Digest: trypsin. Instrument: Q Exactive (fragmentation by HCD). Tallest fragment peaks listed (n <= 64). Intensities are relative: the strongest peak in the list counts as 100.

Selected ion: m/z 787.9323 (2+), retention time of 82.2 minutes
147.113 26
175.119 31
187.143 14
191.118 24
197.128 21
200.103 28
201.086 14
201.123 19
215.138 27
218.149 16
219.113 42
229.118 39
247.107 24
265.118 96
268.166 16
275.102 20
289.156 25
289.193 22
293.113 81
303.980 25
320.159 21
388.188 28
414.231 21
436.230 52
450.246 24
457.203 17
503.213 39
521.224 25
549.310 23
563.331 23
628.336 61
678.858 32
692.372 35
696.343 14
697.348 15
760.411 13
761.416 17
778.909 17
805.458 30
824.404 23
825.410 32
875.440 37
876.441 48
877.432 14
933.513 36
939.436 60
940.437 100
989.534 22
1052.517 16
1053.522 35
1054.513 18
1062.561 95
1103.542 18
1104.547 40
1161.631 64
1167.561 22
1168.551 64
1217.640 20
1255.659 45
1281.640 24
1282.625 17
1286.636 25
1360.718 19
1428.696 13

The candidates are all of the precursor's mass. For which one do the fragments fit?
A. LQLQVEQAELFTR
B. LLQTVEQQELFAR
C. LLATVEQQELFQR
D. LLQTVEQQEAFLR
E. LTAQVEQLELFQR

E, LTAQVEQLELFQR.

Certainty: near certain
Annotation: 175.119 -> y1 | 187.143 -> a2 | 197.128 -> b2-H2O | 215.138 -> b2 | 268.166 -> b3-H2O | 414.231 -> b4 | 450.246 -> y3 | 563.331 -> y4 | 692.372 -> y5 | 805.458 -> y6 | 933.513 -> y7 | 1062.561 -> y8 | 1161.631 -> y9 | 1255.659 -> b11-NH3 | 1360.718 -> y11
Likely co-fragmented peptide: EYLDIDQM(+15.99)IFNR, 2+, precursor 786.87. Ions: 293.113 -> b2 | 436.230 -> y3 | 521.224 -> b4 | 549.310 -> y4 | 824.404 -> y6 | 939.436 -> y7 | 1052.517 -> y8